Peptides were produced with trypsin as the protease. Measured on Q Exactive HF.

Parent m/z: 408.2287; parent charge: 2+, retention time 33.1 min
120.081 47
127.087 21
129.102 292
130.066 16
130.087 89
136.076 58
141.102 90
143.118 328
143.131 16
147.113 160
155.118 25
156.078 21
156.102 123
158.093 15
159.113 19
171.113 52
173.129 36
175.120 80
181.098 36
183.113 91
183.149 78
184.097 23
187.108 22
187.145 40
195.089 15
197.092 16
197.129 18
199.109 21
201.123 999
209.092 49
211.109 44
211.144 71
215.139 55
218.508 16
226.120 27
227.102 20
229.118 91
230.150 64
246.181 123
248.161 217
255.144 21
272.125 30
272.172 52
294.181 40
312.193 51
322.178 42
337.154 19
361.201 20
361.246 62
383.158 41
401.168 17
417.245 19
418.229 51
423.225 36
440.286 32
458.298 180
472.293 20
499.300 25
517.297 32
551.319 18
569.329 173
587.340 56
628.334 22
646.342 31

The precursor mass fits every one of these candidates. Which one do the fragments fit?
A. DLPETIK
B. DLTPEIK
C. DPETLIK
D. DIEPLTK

Answer: D
Compare the matched b and y ions: 4 for A, 3 for B, 1 for C and 6 for D.

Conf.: near certain
Peak identities: {"a_2": 201.123, "y_1-H2O": 129.102, "y_2": 248.161, "y_4": 458.298, "y_5-H2O": 569.329, "y_1": 147.113, "b_2": 229.118, "y_1-NH3": 130.087, "int. PL-CO": 183.149, "int. PL": 211.144, "y_2-H2O": 230.150, "y_3": 361.246, "y_5": 587.340, "int. LT": 215.139, "int. PLT": 312.193, "int. EP-H2O": 209.092, "b_2-H2O": 211.109, "int. PLT-H2O": 294.181, "int. LT-CO": 187.145, "y_4-H2O": 440.286, "int. EP-CO": 199.109, "int. EP": 227.102, "int. LT-H2O": 197.129}